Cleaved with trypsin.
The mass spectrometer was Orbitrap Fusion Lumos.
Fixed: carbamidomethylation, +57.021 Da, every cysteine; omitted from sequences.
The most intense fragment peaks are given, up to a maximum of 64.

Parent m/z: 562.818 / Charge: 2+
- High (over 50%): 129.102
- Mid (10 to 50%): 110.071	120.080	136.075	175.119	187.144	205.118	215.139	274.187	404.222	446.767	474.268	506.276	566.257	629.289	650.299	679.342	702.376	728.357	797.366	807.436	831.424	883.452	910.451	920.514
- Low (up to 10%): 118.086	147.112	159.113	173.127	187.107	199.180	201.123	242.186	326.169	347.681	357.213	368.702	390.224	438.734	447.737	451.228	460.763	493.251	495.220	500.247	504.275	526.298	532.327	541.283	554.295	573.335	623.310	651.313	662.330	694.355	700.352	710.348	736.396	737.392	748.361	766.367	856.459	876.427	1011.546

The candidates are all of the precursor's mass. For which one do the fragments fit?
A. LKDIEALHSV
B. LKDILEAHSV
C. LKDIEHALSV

Candidate C: LKDIEHALSV. The b and y ions that match come to 11 for A, 10 for B and 15 for C.

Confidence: firm
Fragment annotation:
883.452 → y8
205.118 → y2
807.436 → b7
404.222 → b7(2+)
110.071 → imm. H
920.514 → b8
506.276 → y9(2+)
242.186 → b2
187.107 → y2-H2O
526.298 → y5
495.220 → internal DIEH
357.213 → b3
368.702 → b6(2+)
504.275 → b9(2+)
460.763 → b8(2+)
451.228 → internal IEHA
1011.546 → y9
118.086 → y1
736.396 → b6